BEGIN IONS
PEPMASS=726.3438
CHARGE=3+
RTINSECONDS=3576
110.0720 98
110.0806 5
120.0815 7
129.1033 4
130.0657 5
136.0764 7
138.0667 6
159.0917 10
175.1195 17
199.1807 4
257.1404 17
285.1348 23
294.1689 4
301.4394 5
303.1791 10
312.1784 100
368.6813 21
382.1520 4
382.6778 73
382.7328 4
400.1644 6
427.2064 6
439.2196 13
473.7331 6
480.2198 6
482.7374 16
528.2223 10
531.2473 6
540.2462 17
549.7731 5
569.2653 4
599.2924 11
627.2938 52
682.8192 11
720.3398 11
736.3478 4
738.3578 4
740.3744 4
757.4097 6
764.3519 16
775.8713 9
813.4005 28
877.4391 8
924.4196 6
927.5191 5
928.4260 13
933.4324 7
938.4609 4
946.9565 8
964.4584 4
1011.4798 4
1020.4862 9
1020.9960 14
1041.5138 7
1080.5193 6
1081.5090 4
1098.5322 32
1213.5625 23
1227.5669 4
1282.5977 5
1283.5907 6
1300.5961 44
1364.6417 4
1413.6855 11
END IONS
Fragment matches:
175.1195	y1 +R
312.1784	y2 +H
427.2064	y3 +D
813.4005	y6 +WSL
928.4260	y7 +D
1041.5138	y8 +L
1098.5322	y9 +G
549.7731	y9++
285.1348	b2 +HF
400.1644	b3 +D
528.2223	b4 +Q
627.2938	b5 +V
764.3519	b6 +H
382.6778	b6++
877.4391	b7 +L
439.2196	b7++
964.4584	b8 +S
482.7374	b8++
294.1689	y2-H2O
1080.5193	y9-H2O
1081.5090	y9-NH3
1282.5977	y11-NH3
1011.4798	y17-NH3++
382.1520	b3-H2O
473.7331	b8-H2O++
531.2473	b9-NH3++
924.4196	b16-NH3++
257.1404	a2
599.2924	a5
720.3398	prec-NH3+++
480.2198	int. DQVH
110.0720	H immonium
120.0815	F immonium
159.0917	W immonium
1283.5907	y11-NH3 isotope
First choice: HFDQVHLSNGLDWSLDHR via the M+1 peak, probability 90%
Modifications: none
Molecular formula: C96H138N30O29
Matched intensity: 71%
Precursor neutral mass: 2176.010 Da (M+1 peak)

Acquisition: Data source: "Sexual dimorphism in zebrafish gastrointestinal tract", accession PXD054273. The origin of the sample is Danio rerio. The sample: material: gastrointestinal tract. Peptides were generated by digestion with trypsin. Fragmentation was carried out by HCD, with Q Exactive HF as the instrument.